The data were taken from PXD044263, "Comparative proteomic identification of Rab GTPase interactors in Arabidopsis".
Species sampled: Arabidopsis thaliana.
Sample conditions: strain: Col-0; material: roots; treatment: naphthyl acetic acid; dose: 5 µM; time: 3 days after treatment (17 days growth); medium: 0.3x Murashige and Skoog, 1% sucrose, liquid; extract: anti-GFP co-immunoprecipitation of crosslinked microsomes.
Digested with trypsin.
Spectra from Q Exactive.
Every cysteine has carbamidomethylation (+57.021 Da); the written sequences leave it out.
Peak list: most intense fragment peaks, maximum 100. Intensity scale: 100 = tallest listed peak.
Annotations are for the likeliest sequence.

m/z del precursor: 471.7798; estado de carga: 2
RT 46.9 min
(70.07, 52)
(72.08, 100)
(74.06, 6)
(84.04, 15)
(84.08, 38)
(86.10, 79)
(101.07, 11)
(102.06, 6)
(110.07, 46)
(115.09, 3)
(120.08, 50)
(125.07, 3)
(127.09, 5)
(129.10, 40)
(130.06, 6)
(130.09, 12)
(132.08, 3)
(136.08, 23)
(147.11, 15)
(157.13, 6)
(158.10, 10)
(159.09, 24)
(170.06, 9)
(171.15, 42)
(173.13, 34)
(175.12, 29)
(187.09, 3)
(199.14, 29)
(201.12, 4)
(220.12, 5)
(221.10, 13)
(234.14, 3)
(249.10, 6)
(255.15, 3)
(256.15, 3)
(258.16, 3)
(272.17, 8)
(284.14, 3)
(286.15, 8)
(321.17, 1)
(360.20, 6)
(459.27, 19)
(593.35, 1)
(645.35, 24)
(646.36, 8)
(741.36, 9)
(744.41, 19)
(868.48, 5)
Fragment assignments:
175.12  y1
360.20  y3
459.27  y4
645.35  y5
744.41  y6
199.14  b2
171.15  a2
72.08  imm. V
159.09  imm. W
Interpretation: VVVWVANR [99%]
Modified residues: none | Mass error: +0.4 ppm | Share of listed intensity explained: 34% | Cleavages seen: 5 of 7 | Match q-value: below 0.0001 | Observed mass: 941.545 Da | Order not fixed by the main ion series: A6-N7